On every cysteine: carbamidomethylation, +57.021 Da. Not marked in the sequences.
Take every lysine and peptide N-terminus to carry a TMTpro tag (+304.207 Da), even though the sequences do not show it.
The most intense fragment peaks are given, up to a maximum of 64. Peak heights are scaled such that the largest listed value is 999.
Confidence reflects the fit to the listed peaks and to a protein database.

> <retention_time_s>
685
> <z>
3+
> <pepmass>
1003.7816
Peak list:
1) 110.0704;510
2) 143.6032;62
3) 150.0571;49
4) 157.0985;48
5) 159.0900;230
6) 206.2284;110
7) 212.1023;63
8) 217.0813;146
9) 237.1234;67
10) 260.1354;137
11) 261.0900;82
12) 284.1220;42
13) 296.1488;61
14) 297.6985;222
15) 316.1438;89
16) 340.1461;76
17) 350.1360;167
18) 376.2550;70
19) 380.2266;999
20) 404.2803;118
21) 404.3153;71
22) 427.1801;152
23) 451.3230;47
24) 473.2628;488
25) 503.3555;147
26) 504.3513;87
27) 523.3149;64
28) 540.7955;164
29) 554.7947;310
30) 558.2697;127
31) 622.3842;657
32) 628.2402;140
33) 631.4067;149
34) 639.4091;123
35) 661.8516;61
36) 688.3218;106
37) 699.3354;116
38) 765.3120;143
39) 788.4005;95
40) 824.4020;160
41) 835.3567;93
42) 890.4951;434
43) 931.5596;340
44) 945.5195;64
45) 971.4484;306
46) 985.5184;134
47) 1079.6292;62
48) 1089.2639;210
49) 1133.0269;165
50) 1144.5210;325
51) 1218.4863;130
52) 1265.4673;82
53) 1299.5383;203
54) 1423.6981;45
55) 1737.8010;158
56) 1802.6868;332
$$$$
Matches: {"AFVHWYVGEGMEEGEFSEAREDM": "strong"}
Modifications: only the fixed ones | Formula: C127[13C]7H190N30[15N]2O43S2 | Monoisotopic mass: 3008.3281 Da | Mass error: -1.7 ppm | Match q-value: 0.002 | Observed mass: 3008.323 Da | Specificity: one end was not made by the enzyme | Order not fixed by the main ion series: G8-D22
Ion assignments: 380.2266 b4++, 622.3842 b3+, 110.0704 imm. H, 473.2628 b5++, 1802.6868 y16+, 554.7947 b6++, 159.0900 imm. W, 217.0813 SE internal, 261.0900 ME internal, 376.2550 b1+, 523.3149 b2+, 945.5195 b5+, 150.0571 y1+

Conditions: Sample origin: Homo sapiens. Sample conditions: run type: fraction series; material: spinal cord tissue; extract: high-pH reversed-phase peptide fraction; fraction: 62. Cleaved with trypsin. Fragmentation was carried out by HCD, with Orbitrap Astral as the instrument.